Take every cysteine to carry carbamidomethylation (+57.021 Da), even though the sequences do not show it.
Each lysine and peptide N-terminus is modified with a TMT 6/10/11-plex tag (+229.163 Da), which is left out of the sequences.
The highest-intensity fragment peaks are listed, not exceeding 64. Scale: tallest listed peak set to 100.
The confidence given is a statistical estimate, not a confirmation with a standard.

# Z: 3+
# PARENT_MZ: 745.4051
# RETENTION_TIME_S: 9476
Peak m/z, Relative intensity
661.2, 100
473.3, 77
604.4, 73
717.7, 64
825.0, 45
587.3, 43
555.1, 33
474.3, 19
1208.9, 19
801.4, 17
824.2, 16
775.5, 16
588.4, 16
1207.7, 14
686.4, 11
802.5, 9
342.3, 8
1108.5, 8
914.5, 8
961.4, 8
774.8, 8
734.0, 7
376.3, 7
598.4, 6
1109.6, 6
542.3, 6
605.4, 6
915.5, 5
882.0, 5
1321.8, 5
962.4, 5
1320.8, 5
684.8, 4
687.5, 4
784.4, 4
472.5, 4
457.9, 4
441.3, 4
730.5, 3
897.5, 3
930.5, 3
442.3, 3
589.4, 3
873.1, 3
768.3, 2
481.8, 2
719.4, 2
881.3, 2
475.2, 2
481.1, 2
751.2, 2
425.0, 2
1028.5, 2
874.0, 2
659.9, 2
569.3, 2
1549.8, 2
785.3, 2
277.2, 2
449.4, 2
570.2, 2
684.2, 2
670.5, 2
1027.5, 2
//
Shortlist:
#1 MCDDPIFVIIDVNPK, probability 99%
Theoretical neutral mass: 2233.1892 Da
Explained intensity: 75%
Backbone bonds with an ion: 9 of 14
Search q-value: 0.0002
Protein: 26S proteasome non-ATPase regulatory subunit 7 B (PAPYR_5107, A0ABQ8UIJ9)
Protein positions: 140-154
Identified fragments: 376.3 (y1) | 457.9 (y6^2) | 473.3 (y2) | 474.3 (y2 13C) | 555.1 (b7^2) | 587.3 (y3) | 588.4 (y3 13C) | 604.4 (b8^2) | 661.2 (b9^2) | 686.4 (y4) | 687.5 (y4 13C) | 717.7 (b10^2) | 774.8 (b11^2) | 784.4 (y5-NH3) | 785.3 (y5-NH3 13C) | 801.4 (y5) | 802.5 (y5 13C) | 824.2 (b12^2) | 897.5 (y6-NH3) | 914.5 (y6) | 915.5 (y6 13C) | 961.4 (b6) | 962.4 (b6 13C) | 1027.5 (y7) | 1108.5 (b7) | 1109.6 (b7 13C) | 1207.7 (b8) | 1320.8 (b9)

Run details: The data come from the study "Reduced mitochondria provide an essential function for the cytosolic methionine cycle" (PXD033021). The sample originates from Paratrimastix pyriformis. Conditions of this sample: material: cells; tmt channels: differential centrifugation subcellular fractions (LOPIT). The protease here was trypsin. Acquisition details: instrument Orbitrap Fusion, fragmentation CID. Fragments were measured at unit resolution, so match them within 0.5 m/z.